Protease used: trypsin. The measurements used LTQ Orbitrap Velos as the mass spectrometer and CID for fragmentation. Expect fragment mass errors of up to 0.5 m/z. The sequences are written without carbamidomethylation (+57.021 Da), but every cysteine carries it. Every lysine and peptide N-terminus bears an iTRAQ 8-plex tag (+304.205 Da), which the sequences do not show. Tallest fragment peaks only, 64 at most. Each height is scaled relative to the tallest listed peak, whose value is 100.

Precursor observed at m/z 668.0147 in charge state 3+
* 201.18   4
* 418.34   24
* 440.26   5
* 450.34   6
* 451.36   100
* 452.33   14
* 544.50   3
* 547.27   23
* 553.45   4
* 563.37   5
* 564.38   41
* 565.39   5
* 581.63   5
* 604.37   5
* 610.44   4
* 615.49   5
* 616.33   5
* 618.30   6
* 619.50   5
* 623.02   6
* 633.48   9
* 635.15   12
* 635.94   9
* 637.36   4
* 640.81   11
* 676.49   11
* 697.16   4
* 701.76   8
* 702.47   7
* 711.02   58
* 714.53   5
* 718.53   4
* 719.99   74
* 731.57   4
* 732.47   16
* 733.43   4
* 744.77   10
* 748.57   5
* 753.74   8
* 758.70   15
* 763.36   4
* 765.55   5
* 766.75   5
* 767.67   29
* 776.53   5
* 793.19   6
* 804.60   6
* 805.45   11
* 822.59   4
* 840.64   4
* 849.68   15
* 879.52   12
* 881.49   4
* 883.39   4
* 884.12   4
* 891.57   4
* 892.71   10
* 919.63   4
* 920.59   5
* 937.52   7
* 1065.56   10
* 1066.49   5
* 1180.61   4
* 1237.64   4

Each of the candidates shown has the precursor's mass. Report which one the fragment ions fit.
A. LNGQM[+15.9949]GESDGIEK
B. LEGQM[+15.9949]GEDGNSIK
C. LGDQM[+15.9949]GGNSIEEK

LEGQM[+15.9949]GEDGNSIK, option B. Matched b and y fragment ions: 3 for A, 15 for B and 6 for C.

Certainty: near certain
Assigned peaks:
b1 418.34
y1 451.36
y1 isotope 452.33
y2 564.38
y2 isotope 565.39
b3 604.37
b9-H2O++ 610.44
y3-H2O 633.48
b10++ 676.49
b11-H2O++ 711.02
b4-H2O 714.53
b11++ 719.99
b4 732.47
b4 isotope 733.43
y4-NH3 748.57
y4 765.55
b12-H2O++ 767.67
b12++ 776.53
y5-H2O 804.60
y5-NH3 805.45
y5 822.59
b5 879.52
y6 937.52
b7 1065.56
b8 1180.61
b9 1237.64